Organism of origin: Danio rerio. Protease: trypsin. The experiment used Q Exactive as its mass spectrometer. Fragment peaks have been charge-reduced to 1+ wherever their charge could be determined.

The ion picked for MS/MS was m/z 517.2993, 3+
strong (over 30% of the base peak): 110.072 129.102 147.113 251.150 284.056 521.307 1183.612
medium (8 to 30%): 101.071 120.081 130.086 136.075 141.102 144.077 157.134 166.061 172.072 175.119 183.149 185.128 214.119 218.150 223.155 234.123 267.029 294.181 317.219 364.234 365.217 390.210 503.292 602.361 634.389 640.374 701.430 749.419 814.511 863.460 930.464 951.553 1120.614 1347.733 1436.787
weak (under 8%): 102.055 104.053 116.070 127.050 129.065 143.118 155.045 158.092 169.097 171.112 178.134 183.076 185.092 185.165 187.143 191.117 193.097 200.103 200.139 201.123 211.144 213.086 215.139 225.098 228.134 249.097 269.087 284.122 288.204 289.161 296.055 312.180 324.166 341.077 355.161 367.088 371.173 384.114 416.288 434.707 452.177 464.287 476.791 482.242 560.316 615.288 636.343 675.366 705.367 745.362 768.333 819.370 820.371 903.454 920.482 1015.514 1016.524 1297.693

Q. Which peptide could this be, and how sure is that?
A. LAQASQHLVVLTGGR
How sure: very high, 99%

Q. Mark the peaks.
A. 175.119 [y1 +R]; 289.161 [y3 +GG]; 390.210 [y4 +T]; 503.292 [y5 +L]; 602.361 [y6 +V]; 701.430 [y7 +V]; 814.511 [y8 +L]; 1436.787 [y14]; 185.128 [b2 +LA]; 158.092 [y1-NH3]; 157.134 [a2]; 101.071 [imm(Q)]; 110.072 [imm(H)]